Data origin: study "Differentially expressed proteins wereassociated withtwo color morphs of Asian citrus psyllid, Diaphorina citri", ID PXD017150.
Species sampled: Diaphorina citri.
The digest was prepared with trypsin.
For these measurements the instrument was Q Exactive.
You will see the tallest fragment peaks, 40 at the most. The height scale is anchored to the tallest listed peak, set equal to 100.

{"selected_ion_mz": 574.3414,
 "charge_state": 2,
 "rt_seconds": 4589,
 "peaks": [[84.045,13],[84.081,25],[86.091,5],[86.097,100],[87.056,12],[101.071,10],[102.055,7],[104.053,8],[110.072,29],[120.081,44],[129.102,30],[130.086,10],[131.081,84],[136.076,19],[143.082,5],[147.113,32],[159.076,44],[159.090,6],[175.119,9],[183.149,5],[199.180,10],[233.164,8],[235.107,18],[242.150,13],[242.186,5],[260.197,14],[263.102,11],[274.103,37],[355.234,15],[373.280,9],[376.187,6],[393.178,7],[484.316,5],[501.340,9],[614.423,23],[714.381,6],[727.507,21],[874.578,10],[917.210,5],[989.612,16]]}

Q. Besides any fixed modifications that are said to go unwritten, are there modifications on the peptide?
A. Negative.

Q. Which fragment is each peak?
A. 84.045 immonium Q-NH3, 84.081 immonium K-NH3, 86.097 immonium L/I, 101.071 immonium Q, 120.081 immonium F, 129.102 y_1-H2O, 130.086 y_1-NH3, 131.081 a_2, 147.113 y_1, 159.076 b_2, 235.107 int. DF-CO, 242.150 int. LQ, 242.186 y_2-H2O, 260.197 y_2, 263.102 int. DF, 274.103 b_3, 355.234 int. LLQ, 373.280 y_3, 376.187 int. DFL, 484.316 y_4-NH3, 501.340 y_4, 614.423 y_5, 727.507 y_6, 874.578 y_7

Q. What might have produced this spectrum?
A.
1) SADFLLQLLK: 99%

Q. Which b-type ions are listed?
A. b2 and b3.

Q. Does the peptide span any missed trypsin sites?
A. The peptide contains none.